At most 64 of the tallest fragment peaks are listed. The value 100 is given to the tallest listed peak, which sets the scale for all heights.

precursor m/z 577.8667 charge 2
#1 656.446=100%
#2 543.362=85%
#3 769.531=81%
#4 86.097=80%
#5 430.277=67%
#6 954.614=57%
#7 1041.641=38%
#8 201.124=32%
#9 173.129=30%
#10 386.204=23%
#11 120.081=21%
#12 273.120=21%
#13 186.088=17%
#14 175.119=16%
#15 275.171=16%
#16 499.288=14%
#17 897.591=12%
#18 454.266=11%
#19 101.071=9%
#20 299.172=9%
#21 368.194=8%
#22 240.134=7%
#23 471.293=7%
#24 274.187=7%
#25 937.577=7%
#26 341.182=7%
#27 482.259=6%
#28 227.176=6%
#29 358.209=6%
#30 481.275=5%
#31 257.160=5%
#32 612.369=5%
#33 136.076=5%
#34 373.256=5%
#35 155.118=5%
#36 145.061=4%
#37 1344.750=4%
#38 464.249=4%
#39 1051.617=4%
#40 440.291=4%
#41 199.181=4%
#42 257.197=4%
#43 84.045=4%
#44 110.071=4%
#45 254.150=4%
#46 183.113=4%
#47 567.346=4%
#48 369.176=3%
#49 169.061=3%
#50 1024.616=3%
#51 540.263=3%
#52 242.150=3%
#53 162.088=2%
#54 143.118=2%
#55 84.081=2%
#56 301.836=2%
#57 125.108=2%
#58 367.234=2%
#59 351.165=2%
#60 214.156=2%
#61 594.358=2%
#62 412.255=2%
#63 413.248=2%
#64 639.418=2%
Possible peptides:
#1 LSGQLLLGVVR: very high
Modifications: none; Mass error: +0.5 ppm; Backbone bonds with an ion: 10 of 10; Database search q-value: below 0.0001; Protein: Uncharacterized protein (SMACR_04566, A0A8S9A3H8); Location: 56-66; Order not fixed by the main ion series: none
Assigned peaks:
84.045,Imm-Q-NH3
86.097,Imm-L/I
101.071,Imm-Q
145.061,internal-SG
173.129,a2
175.119,y1
183.113,b2-H2O
186.088,internal-GQ
199.181,internal-LL-CO
201.124,b2
214.156,internal-QL-CO
227.176,internal-LL
240.134,b3-H2O
242.150,internal-QL
257.160,y2-NH3
273.120,internal-SGQ
274.187,y2
299.172,internal-GQL
358.209,a4
368.194,b4-H2O
369.176,b4-NH3
373.256,y3
386.204,b4
412.255,internal-GQLL
413.248,y4-NH3
430.277,y4
471.293,a5
481.275,b5-H2O
482.259,b5-NH3
499.288,b5
543.362,y5
594.358,b6-H2O
612.369,b6
639.418,y6-NH3
656.446,y6
769.531,y7
897.591,y8
937.577,y9-NH3
954.614,y9
1024.616,y10-NH3
1041.641,y10

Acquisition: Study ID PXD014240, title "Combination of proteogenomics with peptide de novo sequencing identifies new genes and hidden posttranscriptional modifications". Material from Sordaria macrospora was analysed. The sample: strain: R19027 (wild type); genotype: wild type; genome: PRJNA391581; material: mycelium; time: 7 days; medium: BMM liquid medium; method: trypsin digestion, pH 8. Proteins were cut into peptides with trypsin.